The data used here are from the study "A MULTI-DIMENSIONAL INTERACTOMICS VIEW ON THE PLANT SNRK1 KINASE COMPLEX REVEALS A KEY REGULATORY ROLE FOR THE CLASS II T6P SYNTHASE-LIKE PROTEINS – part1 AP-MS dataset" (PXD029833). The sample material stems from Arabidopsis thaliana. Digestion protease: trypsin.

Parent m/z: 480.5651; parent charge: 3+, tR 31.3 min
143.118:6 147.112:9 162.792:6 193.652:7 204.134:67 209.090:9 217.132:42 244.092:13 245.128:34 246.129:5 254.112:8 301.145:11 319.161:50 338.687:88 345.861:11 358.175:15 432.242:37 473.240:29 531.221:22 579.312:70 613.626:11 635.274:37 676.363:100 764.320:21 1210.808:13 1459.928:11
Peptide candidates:
* NKDYGGEPFIDGK (leaning)
* NKDYGGEPFLDGK (doubtful)
These differ only by I and L, which have the same mass.
Peak assignments (first sequence):
147.112,y1
204.134,y2
319.161,y3
432.242,y4
579.312,y5
676.363,y6
338.687,y6²⁺
358.175,b3
635.274,b6
764.320,b7
301.145,y3-H2O
217.132,internal PF-CO
244.092,internal GGE
245.128,internal PF
473.240,internal PFID